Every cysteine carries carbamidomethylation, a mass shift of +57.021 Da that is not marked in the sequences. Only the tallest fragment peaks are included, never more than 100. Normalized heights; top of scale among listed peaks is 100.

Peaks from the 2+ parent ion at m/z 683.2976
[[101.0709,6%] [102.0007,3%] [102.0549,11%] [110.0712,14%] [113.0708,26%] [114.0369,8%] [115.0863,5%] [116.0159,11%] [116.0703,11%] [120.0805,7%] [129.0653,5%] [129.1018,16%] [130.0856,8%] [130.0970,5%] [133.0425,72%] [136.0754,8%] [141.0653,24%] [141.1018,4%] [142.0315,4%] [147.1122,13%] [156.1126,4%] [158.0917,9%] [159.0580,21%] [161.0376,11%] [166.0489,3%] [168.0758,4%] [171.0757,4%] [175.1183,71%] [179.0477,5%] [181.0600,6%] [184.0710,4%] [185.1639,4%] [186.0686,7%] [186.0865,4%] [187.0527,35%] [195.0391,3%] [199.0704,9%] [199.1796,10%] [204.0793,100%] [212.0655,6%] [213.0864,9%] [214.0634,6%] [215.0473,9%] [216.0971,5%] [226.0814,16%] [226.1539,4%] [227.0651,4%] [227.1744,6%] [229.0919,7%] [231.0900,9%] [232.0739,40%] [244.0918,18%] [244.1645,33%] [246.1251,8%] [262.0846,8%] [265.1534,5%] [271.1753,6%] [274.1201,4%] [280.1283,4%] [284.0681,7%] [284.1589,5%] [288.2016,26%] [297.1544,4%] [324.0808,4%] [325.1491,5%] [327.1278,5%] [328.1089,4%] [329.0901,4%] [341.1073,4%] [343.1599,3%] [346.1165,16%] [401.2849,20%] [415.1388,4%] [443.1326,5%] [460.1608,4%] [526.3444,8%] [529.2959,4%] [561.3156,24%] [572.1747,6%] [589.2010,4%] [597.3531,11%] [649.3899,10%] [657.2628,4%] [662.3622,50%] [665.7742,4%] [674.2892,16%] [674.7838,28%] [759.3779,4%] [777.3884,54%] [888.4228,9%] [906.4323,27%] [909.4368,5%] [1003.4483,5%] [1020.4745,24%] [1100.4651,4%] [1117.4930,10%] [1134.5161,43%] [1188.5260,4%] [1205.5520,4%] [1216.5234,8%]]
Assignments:
  175.1183 y1 +R
  288.2016 y2 +I
  401.2849 y3 +L
  561.3156 y4 +C
  662.3622 y5 +T
  777.3884 y6 +D
  906.4323 y7 +E
  1020.4745 y8 +N
  1134.5161 y9 +N
  1205.5520 y10 +A
  232.0739 b2 +CA
  346.1165 b3 +N
  460.1608 b4 +N
  589.2010 b5 +E
  158.0917 y1-NH3
  271.1753 y2-NH3
  759.3779 y6-H2O
  888.4228 y7-H2O
  1003.4483 y8-NH3
  1117.4930 y9-NH3
  1188.5260 y10-NH3
  214.0634 b2-H2O
  328.1089 b3-H2O
  329.0901 b3-NH3
  443.1326 b4-NH3
  572.1747 b5-NH3
  133.0425 a1
  204.0793 a2
  674.2892 p-H2O 2+
  674.7838 p-NH3 2+
  186.0865 int. AN
  199.1796 int. LI-CO
  216.0971 int. NE-CO
  226.0814 int. NE-H2O
  227.1744 int. LI
  229.0919 int. NN
  244.0918 int. NE
  246.1251 int. CL-CO
  262.0846 int. TC
  274.1201 int. CL
  102.0549 immonium E
ID: CANNEDTCLIR
Estimated probability: 99%
Modified residues: only the fixed ones | Formula: C52H88N18O21S2 | Calculated monoisotopic mass: 1364.5813 Da | Error: -0.5 ppm | Share of listed intensity explained: 62% | Cleavages seen: 10 of 10 | Stretches of unproven order: none

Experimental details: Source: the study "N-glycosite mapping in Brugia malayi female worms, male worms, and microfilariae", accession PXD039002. The sample derives from Brugia malayi. Conditions of this sample: material: microfilariae; time: microfilariae; treatment: PNGase F deglycosylation in 18O water; extract: total tryptic peptides (no enrichment). Proteins were cut into peptides with trypsin. Instrument and fragmentation method: Q Exactive, HCD.